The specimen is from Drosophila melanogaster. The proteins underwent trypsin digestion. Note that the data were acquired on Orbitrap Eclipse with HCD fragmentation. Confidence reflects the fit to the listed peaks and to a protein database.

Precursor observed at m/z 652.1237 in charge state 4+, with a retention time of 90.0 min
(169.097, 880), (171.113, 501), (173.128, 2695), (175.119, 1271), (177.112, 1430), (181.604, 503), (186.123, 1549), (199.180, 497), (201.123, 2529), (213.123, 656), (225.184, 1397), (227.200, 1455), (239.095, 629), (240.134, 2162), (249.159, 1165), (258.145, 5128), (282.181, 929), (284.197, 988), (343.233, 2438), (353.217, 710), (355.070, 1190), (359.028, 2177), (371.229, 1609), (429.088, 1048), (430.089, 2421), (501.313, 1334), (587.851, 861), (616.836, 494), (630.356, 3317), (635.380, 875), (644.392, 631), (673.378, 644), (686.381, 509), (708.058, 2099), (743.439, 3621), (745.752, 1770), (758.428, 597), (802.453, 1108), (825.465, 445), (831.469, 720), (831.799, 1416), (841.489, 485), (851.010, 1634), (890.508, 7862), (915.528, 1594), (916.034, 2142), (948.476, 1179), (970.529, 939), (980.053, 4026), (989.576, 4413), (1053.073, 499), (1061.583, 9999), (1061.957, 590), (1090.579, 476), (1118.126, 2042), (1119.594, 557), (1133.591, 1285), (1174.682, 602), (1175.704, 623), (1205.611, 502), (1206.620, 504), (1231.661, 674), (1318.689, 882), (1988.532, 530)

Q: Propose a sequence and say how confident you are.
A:
- ISGLIYEETRGVLK[+57.0215]VFLENVIR, 90%

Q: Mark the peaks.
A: 1061.58 = y17^2+; 890.51 = y7; 258.15 = b3; 989.58 = y8; 980.05 = y16^2+; 743.44 = y6; 630.36 = y5; 173.13 = a2; 201.12 = b2; 343.23 = a4; 240.13 = b3-H2O; 916.03 = y15^2+ isotope; 708.06 = y17^3+; 1118.13 = y18^2+; 745.75 = y18^3+; 851.01 = y14^2+; 371.23 = b4; 915.53 = y15^2+; 831.80 = y21^3+ isotope; 501.31 = y4; 175.12 = y1; 802.45 = y20^3+; 284.20 = GLI internal; 1318.69 = b12; 635.38 = y10-H2O^2+; 587.85 = y9^2+; 831.47 = y21^3+; 353.22 = b4-H2O; 644.39 = y10^2+; 1174.68 = y9; 171.11 = GL internal

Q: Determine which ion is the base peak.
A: The signal at m/z 1061.583 corresponds to y17^2+, namely the last 17 residues (YEETRGVLKVFLENVIR), charge 2+.

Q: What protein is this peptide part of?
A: Histone H4 (His4, P84040), residues 47 to 68.

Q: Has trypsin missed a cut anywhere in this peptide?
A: 1; cleavage was missed after R10.